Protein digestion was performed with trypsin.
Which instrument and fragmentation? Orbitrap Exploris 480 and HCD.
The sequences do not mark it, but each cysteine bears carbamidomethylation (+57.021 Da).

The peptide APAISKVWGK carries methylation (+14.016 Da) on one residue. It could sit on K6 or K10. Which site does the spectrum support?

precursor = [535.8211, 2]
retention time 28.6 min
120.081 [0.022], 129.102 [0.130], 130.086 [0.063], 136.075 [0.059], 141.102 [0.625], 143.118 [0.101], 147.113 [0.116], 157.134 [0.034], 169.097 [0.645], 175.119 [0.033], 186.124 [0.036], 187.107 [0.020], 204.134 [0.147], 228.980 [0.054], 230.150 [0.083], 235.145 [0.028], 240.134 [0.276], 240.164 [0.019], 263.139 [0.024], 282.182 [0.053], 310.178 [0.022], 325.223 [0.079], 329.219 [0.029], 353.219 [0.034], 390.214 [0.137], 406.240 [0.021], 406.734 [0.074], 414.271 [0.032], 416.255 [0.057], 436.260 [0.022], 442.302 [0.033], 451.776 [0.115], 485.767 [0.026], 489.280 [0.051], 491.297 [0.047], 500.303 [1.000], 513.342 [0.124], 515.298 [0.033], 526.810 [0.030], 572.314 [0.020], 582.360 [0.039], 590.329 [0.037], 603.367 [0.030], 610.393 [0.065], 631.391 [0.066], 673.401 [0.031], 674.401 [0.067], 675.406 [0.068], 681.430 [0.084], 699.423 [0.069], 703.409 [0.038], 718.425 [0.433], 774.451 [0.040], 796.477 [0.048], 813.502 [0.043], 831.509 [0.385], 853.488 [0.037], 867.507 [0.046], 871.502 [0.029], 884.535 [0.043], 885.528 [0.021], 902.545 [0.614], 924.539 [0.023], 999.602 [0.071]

The modification is on K6: APAISK[Methyl]VWGK. K6 fits y1 at 147.113, y2 at 204.134 and y3 at 390.214; the alternative, K10, fails to.

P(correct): 0.90
Fragment assignments:
129.102,y1-H2O
130.086,y1-NH3
141.102,a2
147.113,y1
169.097,b2
186.124,y2-H2O
187.107,y2-NH3
204.134,y2
230.150,internal-SK[Methyl]
240.134,b3
282.182,internal-PAI
325.223,a4
329.219,internal-SK[Methyl]V
353.219,b4
390.214,y3
414.271,internal-AISK[Methyl]
416.255,y7²⁺
442.302,internal-ISK[Methyl]V
451.776,y8²⁺
489.280,y4
491.297,y9-H2O²⁺
500.303,y9²⁺
515.298,internal-SK[Methyl]VW
526.810,p-H2O²⁺
582.360,b6
610.393,internal-PAISK[Methyl]V
631.391,y5
681.430,b7
718.425,y6
813.502,y7-H2O
831.509,y7
867.507,b8
884.535,y8-H2O
885.528,y8-NH3
902.545,y8
924.539,b9
999.602,y9